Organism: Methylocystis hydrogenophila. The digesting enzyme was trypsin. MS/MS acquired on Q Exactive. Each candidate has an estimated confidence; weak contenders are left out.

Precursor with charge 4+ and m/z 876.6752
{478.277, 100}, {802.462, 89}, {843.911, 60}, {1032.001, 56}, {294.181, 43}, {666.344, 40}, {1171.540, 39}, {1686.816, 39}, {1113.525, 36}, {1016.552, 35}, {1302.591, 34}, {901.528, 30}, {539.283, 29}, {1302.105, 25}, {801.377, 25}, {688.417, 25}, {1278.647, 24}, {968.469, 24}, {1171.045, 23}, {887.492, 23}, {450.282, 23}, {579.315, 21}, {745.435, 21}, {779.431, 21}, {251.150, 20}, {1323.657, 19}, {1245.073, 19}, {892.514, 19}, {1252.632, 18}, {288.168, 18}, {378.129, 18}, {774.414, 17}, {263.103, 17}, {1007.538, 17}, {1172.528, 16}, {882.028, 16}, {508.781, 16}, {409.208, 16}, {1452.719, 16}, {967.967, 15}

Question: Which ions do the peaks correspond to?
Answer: 251.15: b2, 263.10: int(DF), 288.17: b6 2+, 294.18: y2, 378.13: int(DFD), 409.21: y3, 450.28: a5, 478.28: b5, 508.78: b11 2+, 539.28: int(PLGGVD), 579.32: y5, 688.42: b7, 745.44: b8, 802.46: b9, 843.91: y15 2+, 901.53: b10, 967.97: y17 2+, 968.47: y17 2+ 13C, 1016.55: b11, 1032.00: y19 2+, 1113.53: y20 2+, 1171.05: y21 2+, 1171.54: y21 2+ 13C, 1252.63: y11, 1278.65: b13, 1302.11: y23 2+, 1323.66: y12, 1452.72: y13, 1686.82: y15

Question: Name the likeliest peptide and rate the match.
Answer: IHAGVPLGGVDFDYGATFPHEANM[Oxidation]DLLAGIDFK (99%)

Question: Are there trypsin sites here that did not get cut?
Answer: Missed cleavages: none.

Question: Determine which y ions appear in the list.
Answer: y2, y3, y5, y11, y12, y13, y15, y17, y19, y20, y21 and y23.